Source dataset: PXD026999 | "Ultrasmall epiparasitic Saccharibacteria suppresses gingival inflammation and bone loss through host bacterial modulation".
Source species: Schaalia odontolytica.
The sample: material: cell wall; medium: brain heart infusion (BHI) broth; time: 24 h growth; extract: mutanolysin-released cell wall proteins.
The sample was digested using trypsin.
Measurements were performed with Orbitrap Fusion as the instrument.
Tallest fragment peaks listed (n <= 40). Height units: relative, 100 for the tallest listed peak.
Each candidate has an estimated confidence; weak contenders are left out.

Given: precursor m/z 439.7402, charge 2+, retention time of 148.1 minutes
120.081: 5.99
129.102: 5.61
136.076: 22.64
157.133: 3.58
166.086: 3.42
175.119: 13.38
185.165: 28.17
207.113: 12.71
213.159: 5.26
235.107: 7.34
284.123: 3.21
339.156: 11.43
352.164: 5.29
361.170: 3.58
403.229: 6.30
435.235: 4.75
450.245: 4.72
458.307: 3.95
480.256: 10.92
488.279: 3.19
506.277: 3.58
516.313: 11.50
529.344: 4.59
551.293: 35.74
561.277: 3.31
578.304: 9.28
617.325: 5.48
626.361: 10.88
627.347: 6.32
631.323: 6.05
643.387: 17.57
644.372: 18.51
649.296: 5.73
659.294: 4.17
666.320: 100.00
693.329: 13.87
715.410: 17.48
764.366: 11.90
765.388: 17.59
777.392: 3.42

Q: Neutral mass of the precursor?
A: 877.466 Da, the result of (m/z minus 1.00728) times 2.

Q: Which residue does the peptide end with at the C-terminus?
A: R (arginine).

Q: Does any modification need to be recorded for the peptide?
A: No, nothing to report.

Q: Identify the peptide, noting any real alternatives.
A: LVDAGFTR 95%

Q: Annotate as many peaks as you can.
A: y1 (175.12); y4 (480.26); y5 (551.29); y6 (666.32); y7 (765.39); b2 (213.16); y6-NH3 (649.30); a2 (185.17); imm(F) (120.08)

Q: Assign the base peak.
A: m/z 666.320 is due to y6, that is, the last 6 residues (DAGFTR), charge 1+.

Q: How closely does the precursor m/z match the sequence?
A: The calculated m/z is 439.7402, so the error is +0.1 ppm.